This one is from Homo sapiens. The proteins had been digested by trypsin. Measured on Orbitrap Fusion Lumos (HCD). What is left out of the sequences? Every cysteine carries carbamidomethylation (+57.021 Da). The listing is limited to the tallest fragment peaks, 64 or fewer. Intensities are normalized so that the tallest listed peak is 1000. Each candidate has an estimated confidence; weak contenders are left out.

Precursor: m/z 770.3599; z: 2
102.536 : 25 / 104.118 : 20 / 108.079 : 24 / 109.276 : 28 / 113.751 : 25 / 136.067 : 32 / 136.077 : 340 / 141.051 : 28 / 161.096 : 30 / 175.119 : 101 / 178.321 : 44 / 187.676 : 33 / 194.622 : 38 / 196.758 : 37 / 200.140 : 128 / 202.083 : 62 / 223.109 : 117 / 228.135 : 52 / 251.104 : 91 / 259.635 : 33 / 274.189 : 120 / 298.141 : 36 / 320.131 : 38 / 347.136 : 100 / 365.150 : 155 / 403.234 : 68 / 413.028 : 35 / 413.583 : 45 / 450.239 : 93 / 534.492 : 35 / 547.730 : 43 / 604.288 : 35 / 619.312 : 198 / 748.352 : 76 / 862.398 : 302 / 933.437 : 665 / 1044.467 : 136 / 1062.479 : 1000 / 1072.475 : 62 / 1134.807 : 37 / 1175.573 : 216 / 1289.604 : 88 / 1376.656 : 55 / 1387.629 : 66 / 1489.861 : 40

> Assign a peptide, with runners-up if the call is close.
YSNIEANESEEVR (99%)

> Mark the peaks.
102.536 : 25 ? / 104.118 : 20 ? / 108.079 : 24 ? / 109.276 : 28 ? / 113.751 : 25 ? / 136.067 : 32 ? / 136.077 : 340 imm. Y / 141.051 : 28 ? / 161.096 : 30 ? / 175.119 : 101 y1 / 178.321 : 44 ? / 187.676 : 33 ? / 194.622 : 38 ? / 196.758 : 37 ? / 200.140 : 128 internal NI-CO / 202.083 : 62 internal SN / 223.109 : 117 a2 / 228.135 : 52 internal NI / 251.104 : 91 b2 / 259.635 : 33 ? / 274.189 : 120 y2 / 298.141 : 36 ? / 320.131 : 38 ? / 347.136 : 100 b3-H2O / 365.150 : 155 b3 / 403.234 : 68 y3 / 413.028 : 35 ? / 413.583 : 45 ? / 450.239 : 93 ? / 534.492 : 35 ? / 547.730 : 43 ? / 604.288 : 35 ? / 619.312 : 198 y5 / 748.352 : 76 y6 / 862.398 : 302 y7 / 933.437 : 665 y8 / 1044.467 : 136 y9-H2O / 1062.479 : 1000 y9 / 1072.475 : 62 ? / 1134.807 : 37 ? / 1175.573 : 216 y10 / 1289.604 : 88 y11 / 1376.656 : 55 y12 / 1387.629 : 66 ? / 1489.861 : 40 ?